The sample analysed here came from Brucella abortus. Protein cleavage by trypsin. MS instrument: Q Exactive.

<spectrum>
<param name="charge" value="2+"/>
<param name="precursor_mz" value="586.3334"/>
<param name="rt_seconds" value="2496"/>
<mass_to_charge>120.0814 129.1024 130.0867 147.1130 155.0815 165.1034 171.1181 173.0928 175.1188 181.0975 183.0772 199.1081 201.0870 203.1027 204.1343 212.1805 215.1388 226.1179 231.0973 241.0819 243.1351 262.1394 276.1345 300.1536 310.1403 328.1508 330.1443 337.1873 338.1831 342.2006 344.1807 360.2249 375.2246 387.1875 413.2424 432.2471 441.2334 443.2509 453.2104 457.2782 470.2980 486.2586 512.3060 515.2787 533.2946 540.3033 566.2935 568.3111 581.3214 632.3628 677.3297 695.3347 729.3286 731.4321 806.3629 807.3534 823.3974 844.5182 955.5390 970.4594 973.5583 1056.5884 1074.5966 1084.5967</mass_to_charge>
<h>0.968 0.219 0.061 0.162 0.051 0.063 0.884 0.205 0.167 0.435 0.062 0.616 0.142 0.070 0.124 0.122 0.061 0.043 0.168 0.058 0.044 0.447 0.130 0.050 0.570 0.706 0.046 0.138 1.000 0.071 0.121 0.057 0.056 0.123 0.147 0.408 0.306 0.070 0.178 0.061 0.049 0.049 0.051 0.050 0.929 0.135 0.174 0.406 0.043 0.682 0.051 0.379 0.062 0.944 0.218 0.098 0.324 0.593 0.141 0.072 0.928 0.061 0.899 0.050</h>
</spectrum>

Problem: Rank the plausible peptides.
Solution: PTEIVVTGIDK
ID confidence: 99%

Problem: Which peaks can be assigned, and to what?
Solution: y(1)-H2O (129.1024); y(1)-NH3 (130.0867); y(1) (147.1130); b(2)-H2O (181.0975); b(2) (199.1081); internal-TE-CO (203.1027); internal-EI-CO (215.1388); internal-TE (231.0973); internal-EI (243.1351); y(2) (262.1394); a(3) (300.1536); b(3)-H2O (310.1403); b(3) (328.1508); internal-EIV (342.2006); internal-TEI (344.1807); y(3) (375.2246); internal-TGID (387.1875); a(4) (413.2424); y(4) (432.2471); b(4) (441.2334); internal-TEIV (443.2509); a(5) (512.3060); y(5)-H2O (515.2787); y(5) (533.2946); b(5) (540.3033); y(6) (632.3628); y(7) (731.4321); y(8) (844.5182); y(9)-H2O (955.5390); y(9) (973.5583); y(10)-H2O (1056.5884); y(10) (1074.5966)

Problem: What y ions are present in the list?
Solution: y1, y2, y3, y4, y5, y6, y7, y8, y9 and y10.

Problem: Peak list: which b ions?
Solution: b2, b3, b4 and b5.